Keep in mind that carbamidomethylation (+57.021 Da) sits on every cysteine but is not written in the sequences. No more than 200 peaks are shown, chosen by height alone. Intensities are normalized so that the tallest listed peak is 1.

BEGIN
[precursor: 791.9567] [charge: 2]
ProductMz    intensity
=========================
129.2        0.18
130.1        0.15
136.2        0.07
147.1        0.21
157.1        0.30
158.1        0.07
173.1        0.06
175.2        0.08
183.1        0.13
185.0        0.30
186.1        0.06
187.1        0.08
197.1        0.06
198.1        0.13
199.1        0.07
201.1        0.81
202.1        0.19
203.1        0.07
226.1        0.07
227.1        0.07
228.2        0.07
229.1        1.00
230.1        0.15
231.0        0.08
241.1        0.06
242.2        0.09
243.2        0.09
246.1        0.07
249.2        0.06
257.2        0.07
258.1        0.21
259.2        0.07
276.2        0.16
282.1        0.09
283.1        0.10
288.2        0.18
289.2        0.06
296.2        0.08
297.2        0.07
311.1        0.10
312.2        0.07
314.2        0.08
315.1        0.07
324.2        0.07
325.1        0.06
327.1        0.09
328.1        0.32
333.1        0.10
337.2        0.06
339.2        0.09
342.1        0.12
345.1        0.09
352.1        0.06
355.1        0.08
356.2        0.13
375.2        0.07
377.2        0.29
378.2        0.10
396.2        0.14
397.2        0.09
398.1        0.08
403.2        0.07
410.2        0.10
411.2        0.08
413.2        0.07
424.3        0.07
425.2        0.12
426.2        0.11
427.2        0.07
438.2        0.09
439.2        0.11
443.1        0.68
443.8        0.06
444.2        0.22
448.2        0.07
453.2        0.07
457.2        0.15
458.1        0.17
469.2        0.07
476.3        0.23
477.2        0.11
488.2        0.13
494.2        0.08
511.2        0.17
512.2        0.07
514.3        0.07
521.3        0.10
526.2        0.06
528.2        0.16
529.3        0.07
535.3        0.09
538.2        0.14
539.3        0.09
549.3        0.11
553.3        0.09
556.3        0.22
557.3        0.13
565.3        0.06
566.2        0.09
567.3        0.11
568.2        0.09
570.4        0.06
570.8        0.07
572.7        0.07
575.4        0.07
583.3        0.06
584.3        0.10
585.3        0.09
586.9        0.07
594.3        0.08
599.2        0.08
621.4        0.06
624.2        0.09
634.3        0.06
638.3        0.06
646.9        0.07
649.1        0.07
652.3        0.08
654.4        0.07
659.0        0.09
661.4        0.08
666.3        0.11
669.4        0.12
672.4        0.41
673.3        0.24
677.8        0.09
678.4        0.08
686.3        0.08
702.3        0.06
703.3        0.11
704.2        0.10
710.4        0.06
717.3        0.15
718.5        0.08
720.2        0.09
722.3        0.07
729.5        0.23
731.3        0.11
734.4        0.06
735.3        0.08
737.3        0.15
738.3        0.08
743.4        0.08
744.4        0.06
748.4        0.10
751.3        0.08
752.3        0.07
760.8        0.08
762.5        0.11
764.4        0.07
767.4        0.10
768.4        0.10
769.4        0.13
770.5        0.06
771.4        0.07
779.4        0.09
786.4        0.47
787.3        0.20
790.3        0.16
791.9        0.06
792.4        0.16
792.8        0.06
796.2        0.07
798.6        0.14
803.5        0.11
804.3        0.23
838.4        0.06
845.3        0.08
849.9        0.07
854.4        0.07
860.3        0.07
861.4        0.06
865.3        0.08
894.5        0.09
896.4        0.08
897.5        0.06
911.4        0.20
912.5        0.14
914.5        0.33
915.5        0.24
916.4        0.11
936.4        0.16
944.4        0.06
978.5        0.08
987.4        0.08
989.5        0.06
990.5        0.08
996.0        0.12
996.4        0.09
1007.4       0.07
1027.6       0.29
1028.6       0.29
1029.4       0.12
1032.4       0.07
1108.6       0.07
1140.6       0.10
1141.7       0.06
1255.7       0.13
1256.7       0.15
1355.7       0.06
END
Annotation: y1+ +K 147.1 | y2+ +E 276.2 | y3+ +T 377.2 | y4+ +V 476.3 | y5+ +V 575.4 | y6+ +P 672.4 | y7+ +N 786.4 | y8+ +K 914.5 | y9+ +I 1027.6 | y10+ +I 1140.6 | y11+ +D 1255.7 | b2+ +DL 229.1 | b3+ +V 328.1 | b4+ +D 443.1 | b5+ +I 556.3 | b6+ +I 669.4 | b8+ +KN 911.4 | y2-H2O+ 258.1 | y8-H2O+ 896.4 | b4-H2O+ 425.2 | b5-H2O+ 538.2 | b7-H2O+ 779.4 | b8-NH3+ 894.5 | b9-H2O+ 990.5 | a2+ 201.1 | y3+ 13C 378.2 | y6+ 13C 673.3 | y7+ 13C 787.3 | b8+ 13C 912.5 | y8+ 13C 915.5 | y10+ 13C 1141.7
First choice: DLVDIIKNPVVTEK, 99%
PTMs: none; Theoretical neutral mass: 1581.8978 Da; Backbone bonds with an ion: 12 of 13; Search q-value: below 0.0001; Protein match: Large ribosomal subunit protein uL23 (rplW, Q110A9); Residues: 7-20; Organism: Trichodesmium erythraeum; Neutral mass: 1581.899 Da

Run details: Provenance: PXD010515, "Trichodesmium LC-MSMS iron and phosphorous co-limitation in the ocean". Species: Trichodesmium erythraeum IMS101. Sample details: strain: IMS101. The sample was digested using trypsin. For these measurements the instrument was Orbitrap Fusion. Fragment masses are of low resolution, good to about 0.5 m/z.